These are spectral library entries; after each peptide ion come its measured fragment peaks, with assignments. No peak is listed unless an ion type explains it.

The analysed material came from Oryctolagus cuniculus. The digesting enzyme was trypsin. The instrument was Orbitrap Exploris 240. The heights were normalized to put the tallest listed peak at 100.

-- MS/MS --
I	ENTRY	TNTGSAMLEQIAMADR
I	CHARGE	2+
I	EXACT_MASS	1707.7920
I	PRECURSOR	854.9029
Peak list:
175.119 [74.2%] [y_1]
198.088 [17.1%] [b_2-H2O]
216.098 [67.9%] [b_2]
273.123 [12.3%] [y_2-NH3]
299.138 [15.2%] [b_3-H2O]
317.146 [13.3%] [b_3]
361.185 [19.1%] [y_3]
492.224 [22.2%] [y_4]
563.264 [51.1%] [y_5]
676.350 [26.4%] [y_6]
804.404 [42.3%] [y_7]
915.435 [12.8%] [y_8-H2O]
933.447 [92.1%] [y_8]
1046.533 [100.0%] [y_9]
1177.572 [83.8%] [y_10]
1248.609 [47.8%] [y_11]
1335.642 [30.6%] [y_12]
1392.667 [51.0%] [y_13]
1493.710 [30.8%] [y_14]
Match probability: 0.99

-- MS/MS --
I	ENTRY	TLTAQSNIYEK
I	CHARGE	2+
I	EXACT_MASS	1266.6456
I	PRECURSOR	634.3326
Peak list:
129.102 [41.6%] [y_1-H2O]
130.087 [14.4%] [y_1-NH3]
136.076 [32.0%] [immonium Y]
145.097 [11.4%] [internal TA-CO]
147.113 [20.4%] [y_1]
155.081 [4.4%] [internal TA-H2O]
173.092 [9.7%] [internal TA]
187.144 [100.0%] [a_2]
200.102 [3.8%] [internal AQ]
200.139 [13.3%] [internal NI-CO]
202.082 [4.4%] [internal SN]
215.139 [27.8%] [b_2]
216.097 [4.0%] [internal QS]
228.133 [6.1%] [internal NI]
258.144 [6.2%] [y_2-H2O]
276.156 [6.2%] [y_2]
298.177 [6.3%] [b_3-H2O]
315.165 [4.5%] [internal SNI]
316.181 [4.1%] [b_3]
439.219 [15.7%] [y_3]
552.294 [3.5%] [y_4]
666.348 [5.7%] [y_5]
753.377 [16.3%] [y_6]
811.416 [3.8%] [b_8-H2O]
864.411 [7.8%] [y_7-NH3]
881.442 [9.0%] [y_7]
952.477 [9.9%] [y_8]
1053.525 [18.5%] [y_9]
Match probability: 0.99